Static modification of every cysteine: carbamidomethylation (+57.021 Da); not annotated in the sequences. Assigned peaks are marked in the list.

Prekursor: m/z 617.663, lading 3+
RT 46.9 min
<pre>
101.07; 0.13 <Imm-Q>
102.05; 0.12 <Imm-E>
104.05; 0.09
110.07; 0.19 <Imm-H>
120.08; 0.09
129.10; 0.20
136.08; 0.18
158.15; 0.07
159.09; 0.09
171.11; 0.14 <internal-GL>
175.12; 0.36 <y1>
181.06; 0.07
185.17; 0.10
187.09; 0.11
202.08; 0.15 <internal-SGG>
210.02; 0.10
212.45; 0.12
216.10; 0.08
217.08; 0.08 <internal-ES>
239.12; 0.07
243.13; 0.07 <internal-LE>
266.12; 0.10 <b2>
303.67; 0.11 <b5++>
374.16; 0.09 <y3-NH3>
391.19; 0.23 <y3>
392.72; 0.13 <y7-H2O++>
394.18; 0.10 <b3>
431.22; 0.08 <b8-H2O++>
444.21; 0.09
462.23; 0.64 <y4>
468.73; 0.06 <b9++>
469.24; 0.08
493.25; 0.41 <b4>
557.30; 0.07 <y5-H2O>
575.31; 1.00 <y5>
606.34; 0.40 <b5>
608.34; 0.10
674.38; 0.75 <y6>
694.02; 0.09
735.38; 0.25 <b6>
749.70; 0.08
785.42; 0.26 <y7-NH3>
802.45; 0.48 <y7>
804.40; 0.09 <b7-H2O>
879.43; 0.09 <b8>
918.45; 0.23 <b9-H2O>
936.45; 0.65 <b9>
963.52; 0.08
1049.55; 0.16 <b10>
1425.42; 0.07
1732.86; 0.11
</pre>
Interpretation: HQQVLESGGLQVIASER 0.99
Modified residues: none
Formula: C78H131N25O27
Calculated mass: 1849.9646 Da
Bond coverage: 13 of 16
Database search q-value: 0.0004

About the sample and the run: Enzymatic digestion was performed using trypsin.